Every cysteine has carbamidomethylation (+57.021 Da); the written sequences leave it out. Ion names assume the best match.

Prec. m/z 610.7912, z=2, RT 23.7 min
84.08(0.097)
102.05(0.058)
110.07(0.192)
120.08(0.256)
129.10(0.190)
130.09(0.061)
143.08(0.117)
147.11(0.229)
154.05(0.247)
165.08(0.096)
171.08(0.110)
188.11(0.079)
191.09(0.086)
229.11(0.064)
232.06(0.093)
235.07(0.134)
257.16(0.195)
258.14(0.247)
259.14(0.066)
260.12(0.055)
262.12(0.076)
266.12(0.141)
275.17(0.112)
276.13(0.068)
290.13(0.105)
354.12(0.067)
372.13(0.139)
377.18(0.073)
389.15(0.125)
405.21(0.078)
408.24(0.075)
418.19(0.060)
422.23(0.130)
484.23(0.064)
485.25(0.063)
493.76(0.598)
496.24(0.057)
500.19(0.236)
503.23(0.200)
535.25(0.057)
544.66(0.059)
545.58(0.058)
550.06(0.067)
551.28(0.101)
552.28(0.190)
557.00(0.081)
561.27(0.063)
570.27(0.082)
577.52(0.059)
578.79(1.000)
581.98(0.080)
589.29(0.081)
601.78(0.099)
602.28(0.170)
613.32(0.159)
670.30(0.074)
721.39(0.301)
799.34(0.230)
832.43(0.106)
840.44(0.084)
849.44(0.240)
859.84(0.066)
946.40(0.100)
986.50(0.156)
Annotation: {"578.79": "parent-64^2+", "493.76": "y8^2+", "721.39": "y6", "120.08": "F immonium", "258.14": "y2-17", "849.44": "y7", "500.19": "b4", "799.34": "b7", "147.11": "y1", "110.07": "H immonium", "129.10": "y1-18", "602.28": "parent-17^2+", "986.50": "y8", "372.13": "b3", "235.07": "b2", "422.23": "y3", "275.17": "y2", "171.08": "b2-64", "832.43": "y7-17", "551.28": "y4", "946.40": "b8", "601.78": "parent-18^2+", "84.08": "K-17 immonium", "405.21": "y3-17", "670.30": "b6", "276.13": "internal-FQ", "354.12": "b3-18", "485.25": "y8-17^2+", "130.09": "y1-17", "102.05": "E immonium"}
Peptide: SM[+15.9949]HQGIEFQK
Estimated confidence: 99%
Modified residues: oxidation on M2; Molecular formula: C52H81N15O17S; Calculated mass: 1219.5656 Da; Bond coverage: 7 of 9; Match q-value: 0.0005; Order taken from the database: S1-M2, G5-I6

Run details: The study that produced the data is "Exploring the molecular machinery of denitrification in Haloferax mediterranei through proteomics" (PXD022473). organism=Haloferax mediterranei ATCC 33500. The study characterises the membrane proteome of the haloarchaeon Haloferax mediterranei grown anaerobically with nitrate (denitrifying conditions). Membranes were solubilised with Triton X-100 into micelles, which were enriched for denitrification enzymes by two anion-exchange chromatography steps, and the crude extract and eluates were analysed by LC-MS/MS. Conditions of this sample: strain: R-4 (ATCC 33500); material: membrane fraction (detergent micelles); genotype: wild type; treatment: anaerobic with 50 mM nitrate (denitrifying); time: 6 days anaerobic incubation; medium: 20% salt water with 0.5% yeast extract; extract: Triton X-100 solubilised membrane proteins; method: reversed-phase peptide LC, positive ESI QTOF, Auto MS/MS. Enzyme: trypsin. Tandem mass spectra were obtained by CID.